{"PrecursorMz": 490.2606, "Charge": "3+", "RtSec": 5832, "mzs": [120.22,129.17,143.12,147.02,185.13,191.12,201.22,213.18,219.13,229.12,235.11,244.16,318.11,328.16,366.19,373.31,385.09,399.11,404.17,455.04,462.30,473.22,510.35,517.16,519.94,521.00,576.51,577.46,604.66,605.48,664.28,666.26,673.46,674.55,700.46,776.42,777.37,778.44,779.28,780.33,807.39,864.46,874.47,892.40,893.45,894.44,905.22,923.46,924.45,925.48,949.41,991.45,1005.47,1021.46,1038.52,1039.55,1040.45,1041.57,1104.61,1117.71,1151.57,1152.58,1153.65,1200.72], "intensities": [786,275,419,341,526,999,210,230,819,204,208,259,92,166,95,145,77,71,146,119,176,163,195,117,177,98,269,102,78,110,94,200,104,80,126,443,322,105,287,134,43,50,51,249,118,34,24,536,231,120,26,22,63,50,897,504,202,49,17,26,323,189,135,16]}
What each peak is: 147.02 [y1 +K], 373.31 [y3 +LL], 510.35 [y4 +H], 673.46 [y5 +Y], 776.42 [y6 +C], 923.46 [y7 +F], 462.30 [y7²⁺], 1038.52 [y8 +D], 519.94 [y8²⁺], 1151.57 [y9 +L], 576.51 [y9²⁺], 219.13 [b2 +FA], 318.11 [b3 +V], 605.48 [b10²⁺], 129.17 [y1-H2O], 1021.46 [y8-NH3], 191.12 [a2], 120.22 [imm. F], 924.45 [y7 iso1], 1039.55 [y8 iso1], 1152.58 [y9 iso1]
Hits:
- FAVLDFCYHLLK (99%)
Molecular formula: C72H105N15O16S
Calculated monoisotopic mass: 1467.7584 Da
Matched intensity: 57%
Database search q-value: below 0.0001
Protein match: Cytoplasmic FMR1-interacting protein 1 (Cyfip1, Q7TMB8)
Organism: Mus musculus
Neutral mass: 1467.760 Da

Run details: Sample: Mus musculus. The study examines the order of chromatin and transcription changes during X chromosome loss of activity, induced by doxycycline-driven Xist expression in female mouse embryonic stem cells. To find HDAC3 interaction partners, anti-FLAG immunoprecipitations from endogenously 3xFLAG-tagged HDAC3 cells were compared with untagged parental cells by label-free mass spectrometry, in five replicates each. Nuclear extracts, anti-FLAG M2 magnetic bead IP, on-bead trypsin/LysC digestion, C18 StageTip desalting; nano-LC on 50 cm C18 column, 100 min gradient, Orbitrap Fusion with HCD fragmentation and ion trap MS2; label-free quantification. Sample conditions: strain: TX1072 female embryonic stem cell line or derived clone; material: embryonic stem cell nuclear extract; extract: anti-FLAG immunoprecipitation, on-bead digest. Digestion: trypsin. Acquisition details: instrument Orbitrap Fusion, fragmentation HCD. Fragments were measured at unit resolution, so match them within 0.5 m/z.